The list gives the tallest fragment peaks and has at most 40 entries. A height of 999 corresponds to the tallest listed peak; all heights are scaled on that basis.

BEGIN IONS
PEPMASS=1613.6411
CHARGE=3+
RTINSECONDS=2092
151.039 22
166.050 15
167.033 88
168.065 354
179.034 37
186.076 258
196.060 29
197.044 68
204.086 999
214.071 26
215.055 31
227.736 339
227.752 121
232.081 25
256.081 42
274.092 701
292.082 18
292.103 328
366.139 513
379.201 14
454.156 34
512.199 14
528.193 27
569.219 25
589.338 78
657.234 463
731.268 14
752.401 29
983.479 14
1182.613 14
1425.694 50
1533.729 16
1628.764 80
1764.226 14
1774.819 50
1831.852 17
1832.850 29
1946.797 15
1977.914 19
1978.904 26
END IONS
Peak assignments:
- 379.20: y(3) +TMK
- 589.34: y(5) +PL
- 752.40: y(6) +Y
- 1182.61: y(10)
- 168.07: HexNAc-2H2O
- 186.08: HexNAc-H2O
- 204.09: HexNAc
- 274.09: NeuAc-H2O
- 292.10: NeuAc
- 366.14: HexHexNAc
- 512.20: HexHexNAcFuc
- 528.19: Hex2HexNAc
- 657.23: HexHexNAcNeuAc
- 1425.69: Y0
- 1628.76: Y1
- 1774.82: Y1+Fuc
- 1831.85: Y2
- 1977.91: Y2+Fuc
- 1832.85: Y2 iso1
- 1978.90: Y2+Fuc iso1
Interpretation: N[+3413.2167]ESLETYPLTMK
Reliability: 90%
Mods: an N-glycan of composition HexNAc7Hex6Fuc1NeuAc3 on N1
Explained intensity: 80%
Cleavages seen: 4 of 11
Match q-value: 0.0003
Precursor neutral mass: 4837.901 Da

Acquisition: The peptides result from digestion with trypsin. MS/MS fragmentation: HCD.